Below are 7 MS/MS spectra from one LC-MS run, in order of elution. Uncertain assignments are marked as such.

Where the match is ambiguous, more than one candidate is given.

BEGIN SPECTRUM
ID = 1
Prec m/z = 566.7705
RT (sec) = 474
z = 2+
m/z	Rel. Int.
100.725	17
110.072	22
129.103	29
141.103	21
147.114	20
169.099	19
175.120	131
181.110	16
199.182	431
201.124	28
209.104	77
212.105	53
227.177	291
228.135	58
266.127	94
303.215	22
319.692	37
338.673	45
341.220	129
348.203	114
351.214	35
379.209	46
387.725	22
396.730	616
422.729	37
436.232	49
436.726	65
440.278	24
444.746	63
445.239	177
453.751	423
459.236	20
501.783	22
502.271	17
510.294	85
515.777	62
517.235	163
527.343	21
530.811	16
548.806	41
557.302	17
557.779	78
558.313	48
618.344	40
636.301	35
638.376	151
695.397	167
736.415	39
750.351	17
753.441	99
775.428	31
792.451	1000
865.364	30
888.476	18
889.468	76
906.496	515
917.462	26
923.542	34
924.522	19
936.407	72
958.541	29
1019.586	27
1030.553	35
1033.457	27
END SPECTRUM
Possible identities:
1) VPADNPNYDK (good)
Bonds covered: 6 of 9
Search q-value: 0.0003
Source protein: Pilus assembly protein PilF (C3Y92_10110, A0A4P6HQ97)
Protein positions: 344-353
Fragment ions: 147.114 y1 +K, 636.301 y5, 750.351 y6 +N, 865.364 y7 +D, 936.407 y8 +A, 1033.457 y9 +P, 517.235 y9++, 129.103 y1-H2O

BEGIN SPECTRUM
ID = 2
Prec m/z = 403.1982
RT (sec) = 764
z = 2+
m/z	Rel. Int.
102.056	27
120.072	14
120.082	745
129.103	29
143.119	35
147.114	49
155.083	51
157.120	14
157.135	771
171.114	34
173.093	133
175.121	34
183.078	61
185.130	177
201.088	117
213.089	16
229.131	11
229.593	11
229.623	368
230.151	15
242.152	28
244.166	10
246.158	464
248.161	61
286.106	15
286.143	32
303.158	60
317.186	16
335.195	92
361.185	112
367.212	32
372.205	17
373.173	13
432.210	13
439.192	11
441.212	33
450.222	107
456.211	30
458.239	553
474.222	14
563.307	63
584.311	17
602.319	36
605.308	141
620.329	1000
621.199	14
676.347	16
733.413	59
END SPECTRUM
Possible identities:
1) EAFPDAR (firm)
Bonds covered: 6 of 6
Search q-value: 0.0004
Source protein: Heterodisulfide reductase subunit A (C3Y92_17700, A0A4P6I4P8)
Protein positions: 273-279
Fragment ions: 175.121 y1 +R, 246.158 y2 +A, 361.185 y3 +D, 458.239 y4 +P, 229.623 y4++, 605.308 y5 +F, 303.158 y5++, 676.347 y6 +A, 201.088 b2 +EA, 229.131 y2-NH3, 441.212 y4-NH3, 183.078 b2-H2O, 102.056 a1, 173.093 a2, 213.089 internal-PD, 120.082 immonium F

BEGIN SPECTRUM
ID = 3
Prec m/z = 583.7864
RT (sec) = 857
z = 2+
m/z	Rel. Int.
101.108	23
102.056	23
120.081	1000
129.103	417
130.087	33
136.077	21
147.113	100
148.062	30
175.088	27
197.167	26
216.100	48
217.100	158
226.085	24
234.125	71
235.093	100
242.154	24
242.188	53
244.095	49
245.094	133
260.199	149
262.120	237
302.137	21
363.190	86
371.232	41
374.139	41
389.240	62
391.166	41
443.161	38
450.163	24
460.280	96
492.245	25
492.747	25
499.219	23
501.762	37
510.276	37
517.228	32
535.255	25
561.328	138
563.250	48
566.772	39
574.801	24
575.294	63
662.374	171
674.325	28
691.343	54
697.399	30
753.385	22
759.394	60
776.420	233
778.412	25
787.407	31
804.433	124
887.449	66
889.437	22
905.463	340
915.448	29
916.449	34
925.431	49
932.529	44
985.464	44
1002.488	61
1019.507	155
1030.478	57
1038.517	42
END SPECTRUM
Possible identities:
1) FNENTTAELK (good)
Bonds covered: 9 of 9
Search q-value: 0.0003
Source protein: Peptidase S41 (C3Y92_08040, A0A4V0YQR1)
Protein positions: 200-209
Fragment ions: 147.113 y1 +K, 260.199 y2 +L, 389.240 y3 +E, 460.280 y4 +A, 561.328 y5 +T, 662.374 y6 +T, 776.420 y7 +N, 905.463 y8 +E, 1019.507 y9 +N, 262.120 b2 +FN, 391.166 b3 +E, 129.103 y1-H2O, 130.087 y1-NH3, 371.232 y3-H2O, 759.394 y7-NH3, 887.449 y8-H2O, 1002.488 y9-NH3, 245.094 b2-NH3, 374.139 b3-NH3, 234.125 a2, 216.100 internal-NT, 226.085 internal-NE-H2O, 244.095 internal-NE, 302.137 internal-TAE, 101.108 immonium K, 102.056 immonium E, 120.081 immonium F
Likely interfering peptide: KLGDNYLKSE, 2+, precursor 583.81. Ions: 148.062 y1, 235.093 y2, 242.188 b2, 363.190 y3, 691.343 b6, 753.385 y6, 804.433 b7, 925.431 y8, 932.529 b8, 1038.517 y9

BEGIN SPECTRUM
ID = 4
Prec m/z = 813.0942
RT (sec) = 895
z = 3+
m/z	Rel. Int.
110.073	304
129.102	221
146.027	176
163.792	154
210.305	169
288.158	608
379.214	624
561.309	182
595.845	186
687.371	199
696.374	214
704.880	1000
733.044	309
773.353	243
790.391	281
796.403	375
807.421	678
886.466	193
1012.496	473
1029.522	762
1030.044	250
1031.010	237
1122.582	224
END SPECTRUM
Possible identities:
1) QLHPENAPAAPPAAAKDAAKEAPTA (tentative)
Fragment ions: 288.158 y3 +PTA, 687.371 y7, 704.880 y15++, 1030.044 y22++, 379.214 b3 +QLH, 790.391 b7, 1029.522 b10 +PAA, 696.374 y15-NH3++, 773.353 b7-NH3, 1012.496 b10-NH3, 807.421 parent-NH3+++, 110.073 immonium H

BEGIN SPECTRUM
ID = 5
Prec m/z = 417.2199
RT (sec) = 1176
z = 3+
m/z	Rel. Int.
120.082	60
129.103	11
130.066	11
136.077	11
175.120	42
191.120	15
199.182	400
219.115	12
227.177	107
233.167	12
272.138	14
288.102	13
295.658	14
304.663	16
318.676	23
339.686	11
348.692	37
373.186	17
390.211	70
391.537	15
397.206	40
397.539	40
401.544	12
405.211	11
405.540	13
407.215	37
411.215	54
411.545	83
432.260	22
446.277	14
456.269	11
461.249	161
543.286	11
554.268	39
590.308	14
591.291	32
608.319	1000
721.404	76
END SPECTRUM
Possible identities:
1) AGREEVNYRR (tentative)
Fragment ions: 175.120 y1 +R, 608.319 y4 +NYR, 304.663 y4++, 591.291 y4-NH3, 411.215 parent-H2O+++, 411.545 parent-NH3+++, 136.077 immonium Y

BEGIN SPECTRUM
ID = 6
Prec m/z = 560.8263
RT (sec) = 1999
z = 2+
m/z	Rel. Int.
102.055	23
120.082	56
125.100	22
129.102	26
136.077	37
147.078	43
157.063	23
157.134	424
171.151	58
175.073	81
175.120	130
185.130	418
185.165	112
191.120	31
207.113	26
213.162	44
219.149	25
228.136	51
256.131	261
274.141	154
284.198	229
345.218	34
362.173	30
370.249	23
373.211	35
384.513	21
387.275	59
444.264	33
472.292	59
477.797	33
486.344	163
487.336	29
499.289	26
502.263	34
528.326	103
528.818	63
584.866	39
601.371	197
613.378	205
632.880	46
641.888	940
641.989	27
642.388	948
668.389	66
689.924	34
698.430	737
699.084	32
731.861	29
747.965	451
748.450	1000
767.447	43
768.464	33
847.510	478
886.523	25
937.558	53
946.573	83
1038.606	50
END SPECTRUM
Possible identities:
1) SSVVFDVLVR (firm)
Bonds covered: 7 of 9
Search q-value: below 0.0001
Source protein: Cysteine--tRNA ligase (cysS, A0A4P6HKR2)
Protein positions: 42-51
Fragment ions: 175.120 y1 +R, 387.275 y3 +LV, 486.344 y4 +V, 601.371 y5 +D, 748.450 y6 +F, 847.510 y7 +V, 946.573 y8 +V, 175.073 b2 +SS, 274.141 b3 +V, 373.211 b4 +V, 370.249 y3-NH3, 157.063 b2-H2O, 256.131 b3-H2O, 502.263 b5-H2O, 147.078 a2, 345.218 a4, 362.173 internal-VFD, 120.082 immonium F

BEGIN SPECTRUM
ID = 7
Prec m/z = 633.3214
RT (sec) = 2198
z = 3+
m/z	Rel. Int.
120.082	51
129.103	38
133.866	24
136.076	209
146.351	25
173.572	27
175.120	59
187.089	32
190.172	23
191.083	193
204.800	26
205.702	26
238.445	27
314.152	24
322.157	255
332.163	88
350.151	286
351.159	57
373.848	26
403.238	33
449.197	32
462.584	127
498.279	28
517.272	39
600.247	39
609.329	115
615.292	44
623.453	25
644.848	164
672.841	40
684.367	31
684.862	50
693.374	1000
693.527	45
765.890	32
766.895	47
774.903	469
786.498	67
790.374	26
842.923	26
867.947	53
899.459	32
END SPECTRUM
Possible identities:
1) YWYPAGGMADLAASLRR (good)
Bonds covered: 7 of 16
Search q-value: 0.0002
Source protein: Protoporphyrinogen oxidase (C3Y92_18930, A0A4P6I568)
Protein positions: 204-220
Fragment ions: 175.120 y1 +R, 786.498 y7, 609.329 y12++, 644.848 y13++ +A, 693.374 y14++ +P, 462.584 y14+++, 774.903 y15++ +Y, 867.947 y16++ +W, 350.151 b2 +YW, 684.367 y14-H2O++, 684.862 y14-NH3++, 322.157 a2, 332.163 internal-YPA, 136.076 immonium Y

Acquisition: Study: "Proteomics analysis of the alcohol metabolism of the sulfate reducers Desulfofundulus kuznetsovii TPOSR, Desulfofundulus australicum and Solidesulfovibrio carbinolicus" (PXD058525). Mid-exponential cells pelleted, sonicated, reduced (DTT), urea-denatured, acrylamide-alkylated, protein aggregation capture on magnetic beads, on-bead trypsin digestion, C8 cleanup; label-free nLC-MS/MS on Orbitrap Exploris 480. Sample details: material: cells; genotype: wild type; treatment: electron donor: ethanol; dose: 20 mM; medium: sulfate basal medium with cobalt and vitamin B12; time: mid-exponential phase. Protease: trypsin. The spectra come from Orbitrap Exploris 480, and fragmentation was by HCD.